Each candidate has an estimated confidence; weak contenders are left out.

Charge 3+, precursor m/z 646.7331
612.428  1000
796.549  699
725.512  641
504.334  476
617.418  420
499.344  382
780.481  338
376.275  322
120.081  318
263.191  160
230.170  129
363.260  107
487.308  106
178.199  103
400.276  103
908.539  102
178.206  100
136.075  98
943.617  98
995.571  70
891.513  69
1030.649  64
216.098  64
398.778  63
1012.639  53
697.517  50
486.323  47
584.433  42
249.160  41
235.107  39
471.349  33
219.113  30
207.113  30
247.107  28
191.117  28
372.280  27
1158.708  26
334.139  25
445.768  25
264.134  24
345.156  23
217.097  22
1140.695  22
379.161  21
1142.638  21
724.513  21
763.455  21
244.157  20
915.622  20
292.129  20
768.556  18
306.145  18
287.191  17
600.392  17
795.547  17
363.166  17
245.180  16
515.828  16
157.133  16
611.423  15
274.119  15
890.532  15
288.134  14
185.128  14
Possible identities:
* [TMT6plex]-GLVLIAFSQYLQK[TMT6plex] | firm
Modified residues: a TMT 6/10/11-plex tag on the N-terminus and a TMT 6/10/11-plex tag on K13
Chemical formula: C87[13C]8H154N18[15N]2O22
Calculated mass: 1937.1756 Da
Mass error: +1.0 ppm
Share of listed intensity explained: 89%
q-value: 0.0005
Species: Mus musculus
Residues whose order the peaks leave open: none
Fragment annotation: 376.275 [y1] | 504.334 [y2] | 617.418 [y3] | 780.481 [y4] | 908.539 [y5] | 995.571 [y6] | 1142.638 [y7] | 287.191 [b1] | 400.276 [b2] | 499.344 [b3] | 612.428 [b4] | 725.512 [b5] | 796.549 [b6] | 943.617 [b7] | 1030.649 [b8] | 1158.708 [b9] | 486.323 [y2-H2O] | 487.308 [y2-NH3] | 244.157 [y2-NH3++] | 600.392 [y3-NH3] | 763.455 [y4-NH3] | 891.513 [y5-NH3] | 1012.639 [b8-H2O] | 1140.695 [b9-H2O] | 372.280 [a2] | 471.349 [a3] | 584.433 [a4] | 697.517 [a5] | 768.556 [a6] | 915.622 [a7] | 157.133 [int IA-CO] | 185.128 [int IA] | 191.117 [int AF-CO] | 207.113 [int FS-CO] | 216.098 [int SQ] | 217.097 [int FS-H2O] | 219.113 [int AF] | 235.107 [int FS] | 264.134 [int QY-CO] | 288.134 [int AFS-H2O] | 292.129 [int QY] | 306.145 [int AFS] | 345.156 [int FSQ-H2O] | 363.166 [int FSQ] | 379.161 [int SQY] | 120.081 [immonium F] | 136.075 [immonium Y] | 230.170 [intact tag]

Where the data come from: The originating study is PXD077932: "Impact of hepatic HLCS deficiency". The analysed material came from Mus musculus. Experimental condition: run type: fraction series; material: liver; genotype: Hlcs floxed; time: 24 h fasted; tmt mix: eGFP-injected control and iCre-injected Hlcs liver knockout; fraction: 22. Proteolysis: trypsin. Instrument = Orbitrap Fusion Lumos; fragmentation = HCD.